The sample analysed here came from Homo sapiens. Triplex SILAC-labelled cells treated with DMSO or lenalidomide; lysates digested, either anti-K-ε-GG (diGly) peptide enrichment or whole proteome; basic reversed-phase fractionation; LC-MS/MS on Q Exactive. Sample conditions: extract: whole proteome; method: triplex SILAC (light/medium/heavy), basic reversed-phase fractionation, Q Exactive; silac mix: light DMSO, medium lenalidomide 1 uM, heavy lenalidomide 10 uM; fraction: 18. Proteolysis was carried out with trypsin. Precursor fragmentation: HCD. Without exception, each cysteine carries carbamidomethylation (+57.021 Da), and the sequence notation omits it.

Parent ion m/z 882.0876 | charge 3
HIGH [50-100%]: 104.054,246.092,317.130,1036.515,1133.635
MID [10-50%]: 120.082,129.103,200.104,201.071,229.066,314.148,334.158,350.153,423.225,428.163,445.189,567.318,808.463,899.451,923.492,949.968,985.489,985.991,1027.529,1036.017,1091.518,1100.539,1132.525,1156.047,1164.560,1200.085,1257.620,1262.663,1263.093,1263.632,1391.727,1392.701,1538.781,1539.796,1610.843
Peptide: MNAQETATGMAFEEPIDEKKFEK (confidence 0.99)
Explained intensity: 85%
Source protein: 17S U2 SnRNP complex component HTATSF1 (HTATSF1, O43719)
Residues: 411-433
Precursor neutral mass: 2643.241 Da
Marked peaks: b2 at 246.092, imm. M at 104.054, y9 at 1133.635, y18(2+) isotope at 1036.515, b3 at 317.130, y17(2+) isotope at 985.991, y18(2+) at 1036.017, y19(2+) at 1100.539, y16(2+) at 949.968, y17(2+) at 985.489, y21(2+) at 1200.085, b2-NH3 at 229.066, y9(2+) at 567.318, imm. F at 120.082, y6 at 808.463, y10 at 1262.663, y15(2+) at 899.451, AQ internal at 200.104, y12 isotope at 1539.796, y20(2+) at 1164.560, y11 at 1391.727, y12 at 1538.781, y20-NH3(2+) at 1156.047, b4 at 445.189, y3 at 423.225, NAQ internal at 314.148, b4-NH3 at 428.163, y1-H2O at 129.103, y7 at 923.492, y19-H2O(2+) at 1091.518